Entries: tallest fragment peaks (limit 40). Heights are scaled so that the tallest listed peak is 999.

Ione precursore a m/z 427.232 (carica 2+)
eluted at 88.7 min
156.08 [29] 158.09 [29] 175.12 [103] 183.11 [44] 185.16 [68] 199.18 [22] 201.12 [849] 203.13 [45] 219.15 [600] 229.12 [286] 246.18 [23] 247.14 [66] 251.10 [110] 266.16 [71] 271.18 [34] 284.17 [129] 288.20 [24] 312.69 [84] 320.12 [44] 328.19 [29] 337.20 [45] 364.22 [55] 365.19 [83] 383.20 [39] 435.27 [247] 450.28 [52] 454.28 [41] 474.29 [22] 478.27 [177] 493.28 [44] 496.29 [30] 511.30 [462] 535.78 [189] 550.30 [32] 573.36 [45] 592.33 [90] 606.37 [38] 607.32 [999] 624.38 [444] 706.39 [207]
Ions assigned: 175.12 (y1), 288.20 (y2), 435.27 (y3), 550.30 (y4), 607.32 (y5), 706.39 (y6), 247.14 (b2), 158.09 (y1-NH3), 271.18 (y2-NH3), 219.15 (a2), 320.12 (int(GDF))
Possible peptides:
  FVGDFIR [confident]
Modified residues: none; Chemical formula: C41H60N10O10; Theoretical neutral mass: 852.4494 Da; Bond coverage: 6 of 6; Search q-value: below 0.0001; Protein: Glutamate synthase small subunit gltD (gltD, O67845); Protein positions: 132-138; Taxon: Aquifex aeolicus; Order taken from the database: none

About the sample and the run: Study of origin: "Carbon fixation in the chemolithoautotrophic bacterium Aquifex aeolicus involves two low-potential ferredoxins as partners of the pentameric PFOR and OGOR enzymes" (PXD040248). The sample under study is from Aquifex aeolicus. Recorded for this sample: strain: VF5; material: cells; medium: SME mineral medium with thiosulfate under H2/CO2; time: late exponential phase; extract: total protein extract (5% SDS), S-Trap digestion. The protease used was trypsin. Fragmentation by HCD; spectra measured on Q Exactive.